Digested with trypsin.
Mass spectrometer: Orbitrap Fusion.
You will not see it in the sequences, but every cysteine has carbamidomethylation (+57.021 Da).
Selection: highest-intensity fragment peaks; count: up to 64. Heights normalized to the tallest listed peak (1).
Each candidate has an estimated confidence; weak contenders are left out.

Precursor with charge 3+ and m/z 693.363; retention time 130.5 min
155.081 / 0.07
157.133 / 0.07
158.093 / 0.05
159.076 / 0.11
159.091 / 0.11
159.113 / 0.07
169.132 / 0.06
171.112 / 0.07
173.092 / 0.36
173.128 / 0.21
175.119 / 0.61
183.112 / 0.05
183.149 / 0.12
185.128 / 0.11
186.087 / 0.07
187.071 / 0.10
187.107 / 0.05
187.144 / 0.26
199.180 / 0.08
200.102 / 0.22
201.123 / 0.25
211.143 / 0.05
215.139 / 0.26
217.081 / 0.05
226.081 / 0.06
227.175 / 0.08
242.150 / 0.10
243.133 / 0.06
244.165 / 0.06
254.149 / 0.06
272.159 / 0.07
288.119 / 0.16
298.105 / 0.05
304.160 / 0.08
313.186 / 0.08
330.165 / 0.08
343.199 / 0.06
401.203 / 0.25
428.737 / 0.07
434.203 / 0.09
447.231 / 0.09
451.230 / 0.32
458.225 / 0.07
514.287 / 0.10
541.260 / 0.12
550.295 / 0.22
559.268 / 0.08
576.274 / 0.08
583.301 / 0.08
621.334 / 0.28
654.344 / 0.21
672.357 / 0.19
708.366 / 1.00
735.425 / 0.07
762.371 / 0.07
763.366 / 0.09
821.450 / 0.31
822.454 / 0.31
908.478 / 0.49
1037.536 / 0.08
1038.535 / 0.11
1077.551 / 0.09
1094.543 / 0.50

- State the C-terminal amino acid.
  Arginine, i.e. R.

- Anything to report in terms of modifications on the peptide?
  No, nothing to report.

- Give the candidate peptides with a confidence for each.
  ITDALSALAQGESLSAVFER (confidence 99%)

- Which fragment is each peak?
  m/z 157.133: int(AL-28)
m/z 158.093: y1-17
m/z 159.076: int(SA)
m/z 171.112: int(AV)
m/z 173.128: int(LS-28)
m/z 175.119: y1
m/z 183.112: int(LS-18)
m/z 185.128: int(AL)
m/z 186.087: int(QG)
m/z 187.071: int(DA)
m/z 187.144: a2
m/z 200.102: int(AQ)
m/z 201.123: int(LS)
m/z 215.139: b2
m/z 217.081: int(TD)
m/z 254.149: int(ALS-18)
m/z 272.159: int(ALS)
m/z 288.119: int(TDA)
m/z 304.160: y2
m/z 313.186: int(LAQ)
m/z 330.165: b3
m/z 343.199: int(ALSA)
m/z 401.203: b4
m/z 434.203: y3-17
m/z 451.230: y3
m/z 514.287: b5
m/z 550.295: y4
m/z 583.301: b6-18
m/z 621.334: y5
m/z 654.344: b7-18
m/z 672.357: b7
m/z 708.366: y6
m/z 821.450: y7
m/z 822.454: y7+i
m/z 908.478: y8
m/z 1094.543: y10

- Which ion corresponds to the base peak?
  The annotation at m/z 708.366 is y6, which stands for the last 6 residues (SAVFER), charge 1+.

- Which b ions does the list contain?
  b2, b3, b4, b5 and b7.

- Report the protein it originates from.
  DnaJ-like protein DjlA, putative (SPO1108, Q5LUE6, Ruegeria pomeroyi), residues 7 to 26.